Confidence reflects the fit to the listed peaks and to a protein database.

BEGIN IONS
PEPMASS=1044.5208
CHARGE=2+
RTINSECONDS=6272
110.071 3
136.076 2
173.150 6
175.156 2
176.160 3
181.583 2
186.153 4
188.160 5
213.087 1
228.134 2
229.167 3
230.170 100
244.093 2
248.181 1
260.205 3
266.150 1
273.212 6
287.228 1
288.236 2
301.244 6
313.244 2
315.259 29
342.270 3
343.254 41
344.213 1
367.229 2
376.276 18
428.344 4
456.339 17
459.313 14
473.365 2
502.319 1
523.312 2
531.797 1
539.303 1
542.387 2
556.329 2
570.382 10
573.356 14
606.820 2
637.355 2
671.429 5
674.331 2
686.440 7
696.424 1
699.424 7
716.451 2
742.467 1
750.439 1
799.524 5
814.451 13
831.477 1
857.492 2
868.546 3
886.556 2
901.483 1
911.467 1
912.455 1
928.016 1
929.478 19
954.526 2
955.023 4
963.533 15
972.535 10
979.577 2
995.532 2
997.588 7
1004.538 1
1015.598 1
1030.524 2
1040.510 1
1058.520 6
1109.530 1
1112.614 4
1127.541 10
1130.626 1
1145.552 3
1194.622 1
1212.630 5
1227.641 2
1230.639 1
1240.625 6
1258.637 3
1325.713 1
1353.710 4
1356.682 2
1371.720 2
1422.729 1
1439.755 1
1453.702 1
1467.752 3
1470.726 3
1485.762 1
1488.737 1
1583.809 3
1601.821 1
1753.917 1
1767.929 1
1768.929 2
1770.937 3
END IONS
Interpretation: [TMT6plex]-IINEDDES[Phospho]LLNM[Oxidation]K[TMT6plex] (99%)
Formula: C80[13C]8H149N18[15N]2O33PS
Precursor error: +0.3 ppm
Intensity explained: 66%
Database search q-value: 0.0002
Organism: Plasmodium falciparum
Neutral mass: 2087.027 Da
Residues the ladder does not order: S8-L9
Labelled peaks: intact tag = 230.170, a1+ = 315.259, b1+ = 343.254, y1+ = 376.276, a2+ = 428.344, b2+ = 456.339, y2-CH4SO+ = 459.313, y2+ = 523.312, a3+ = 542.387, b3+ = 570.382, y3-CH4SO+ = 573.356, y3+ = 637.355, a4+ = 671.429, y4-CH4SO+ = 686.440, b4+ = 699.424, y4+ = 750.439, y5-CH4SO+ = 799.524, b5+ = 814.451, a6+ = 901.483, b6-H2O+ = 911.467, b6-NH3+ = 912.455, b6+ = 929.478, p-H3PO4++ = 995.532, y6+ = 1030.524, b7-H2O+ = 1040.510, b7+ = 1058.520, b8-H3PO4+ = 1127.541, b9-H3PO4+ = 1240.625, b10-H3PO4+ = 1353.710, b11-H3PO4+ = 1467.752

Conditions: The sample is from Plasmodium falciparum 3D7. The study examines the role of the calcium-dependent phosphatase PP7 in asexual blood-stage Plasmodium falciparum using a rapamycin-inducible DiCre gene disruption line. Schizonts from vehicle (DMSO) and rapamycin-treated PP7-HA:loxP parasites (five replicates each) were pooled into one TMT10plex set for phosphoproteomics, so each run mixes both conditions. Recorded for this sample: strain: 3D7 DiCre PP7-HA:loxP; material: schizonts (saponin-lysed parasite pellet); medium: RPMI 1640 with Albumax II in human erythrocytes; extract: SMOAC phosphopeptide enrichment, basic reversed-phase fractionation; tmt channels: vehicle (DMSO) vs rapamycin-induced PP7 disruption, 5 each; fraction: fraction 4. The digest was prepared with trypsin. How were the spectra acquired? On Orbitrap Eclipse, using HCD.